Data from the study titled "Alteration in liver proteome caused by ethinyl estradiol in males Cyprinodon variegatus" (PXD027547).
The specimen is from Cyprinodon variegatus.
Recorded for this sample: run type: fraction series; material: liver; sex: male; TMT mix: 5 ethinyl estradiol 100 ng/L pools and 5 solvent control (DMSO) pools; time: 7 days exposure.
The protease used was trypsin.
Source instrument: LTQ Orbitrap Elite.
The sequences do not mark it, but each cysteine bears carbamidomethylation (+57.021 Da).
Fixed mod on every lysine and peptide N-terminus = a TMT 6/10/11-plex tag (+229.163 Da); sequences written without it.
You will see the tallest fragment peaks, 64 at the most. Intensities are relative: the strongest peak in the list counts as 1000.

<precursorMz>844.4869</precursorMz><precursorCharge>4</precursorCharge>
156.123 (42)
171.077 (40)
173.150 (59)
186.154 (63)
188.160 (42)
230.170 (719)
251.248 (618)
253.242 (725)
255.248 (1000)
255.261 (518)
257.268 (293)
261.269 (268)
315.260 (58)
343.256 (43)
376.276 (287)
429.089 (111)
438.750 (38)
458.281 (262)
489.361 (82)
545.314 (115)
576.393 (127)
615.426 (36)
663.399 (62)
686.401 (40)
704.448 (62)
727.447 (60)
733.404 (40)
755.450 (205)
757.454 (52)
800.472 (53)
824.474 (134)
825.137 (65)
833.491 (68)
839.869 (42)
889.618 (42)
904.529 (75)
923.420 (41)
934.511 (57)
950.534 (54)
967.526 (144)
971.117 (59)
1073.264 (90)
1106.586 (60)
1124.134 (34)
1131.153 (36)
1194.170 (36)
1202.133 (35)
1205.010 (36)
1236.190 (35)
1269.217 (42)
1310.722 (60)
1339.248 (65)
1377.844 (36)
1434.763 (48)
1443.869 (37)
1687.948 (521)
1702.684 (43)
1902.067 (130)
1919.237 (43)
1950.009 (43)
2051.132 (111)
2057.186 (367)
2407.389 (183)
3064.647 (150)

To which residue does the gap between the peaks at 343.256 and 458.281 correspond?
The residue matching the gap of 115.025 is aspartate (D), residue mass 115.027.

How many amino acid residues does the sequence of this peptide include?
Residues: 22.

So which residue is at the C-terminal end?
K (lysine).

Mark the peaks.
376.276: y1 +K | 489.361: y2 +L | 576.393: y3 +S | 704.448: y4 +Q | 833.491: y5 +E | 904.529: y6 +A | 1106.586: y8 +SD | 2051.132: y14 | 343.256: b1 +L | 458.281: b2 +D | 545.314: b3 +S | 755.450: b5 +PL | 967.526: b7 +PD | 2057.186: b12 | 686.401: b12(3+) | 1236.190: b16(2+) | 824.474: b16(3+) | 1434.763: b20-18(2+) | 315.260: a1 | 733.404: int. DKPY | 230.170: intact tag

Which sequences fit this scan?
LDSPLPDKPYKDVLSDAEQSLK
Confidence: confident, 99%